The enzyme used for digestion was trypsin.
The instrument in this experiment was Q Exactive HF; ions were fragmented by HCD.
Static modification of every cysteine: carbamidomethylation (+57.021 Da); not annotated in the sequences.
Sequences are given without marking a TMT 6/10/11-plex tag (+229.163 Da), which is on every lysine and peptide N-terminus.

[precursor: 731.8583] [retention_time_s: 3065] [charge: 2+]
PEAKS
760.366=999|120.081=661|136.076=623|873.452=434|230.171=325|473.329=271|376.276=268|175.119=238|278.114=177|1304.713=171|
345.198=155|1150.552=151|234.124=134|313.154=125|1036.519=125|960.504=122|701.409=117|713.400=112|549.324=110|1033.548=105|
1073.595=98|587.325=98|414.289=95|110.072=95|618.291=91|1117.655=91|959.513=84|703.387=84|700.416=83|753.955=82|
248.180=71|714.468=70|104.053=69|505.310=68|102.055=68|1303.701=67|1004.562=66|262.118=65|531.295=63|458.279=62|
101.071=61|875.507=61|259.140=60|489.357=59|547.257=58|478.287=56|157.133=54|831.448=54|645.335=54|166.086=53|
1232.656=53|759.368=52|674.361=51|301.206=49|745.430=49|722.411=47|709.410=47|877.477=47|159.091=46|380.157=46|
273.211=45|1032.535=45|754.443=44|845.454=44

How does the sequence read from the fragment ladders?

The precursor, m/z 731.8583 with charge state 2+, has neutral mass 1461.702 Da.

We read the b series from the N-terminus, starting from a proton (1.007):
b1 301.206: +300.199 = A with the terminal +229.16
b3 531.295: +230.089 = a gap, perhaps E + T, or M + V
b4 645.335: +114.040 = N
b5 760.366: +115.031 = D
b6 873.452: +113.086 = L/I
b7 1036.519: +163.067 = Y
b8 1150.552: +114.033 = N
End of the b ladder to MH+ - H2O: 294.15 = maybe F + F

The steps fix A[230.089 Da]NDLYN[294.15 Da], where a mass stands for residues that they leave open. Leu and Ile weigh the same, so both are written L.

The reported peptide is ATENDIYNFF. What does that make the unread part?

230.089 Da is TE, whose residues add up to 230.090.
294.15 Da is FF, whose residues add up to 294.137.
Whole peptide: calculated 1461.698 Da, measured 1461.702.

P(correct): 99%
Fragment assignments: 102.055 (Imm-E), 120.081 (Imm-F), 136.076 (Imm-Y), 166.086 (y1), 230.171 (cleaved tag), 234.124 (int(NF-28)), 262.118 (int(NF)), 273.211 (a1), 278.114 (int(YN)), 301.206 (b1), 313.154 (y2), 531.295 (b3), 645.335 (b4), 760.366 (b5), 845.454 (a6), 873.452 (b6), 1036.519 (b7), 1150.552 (b8)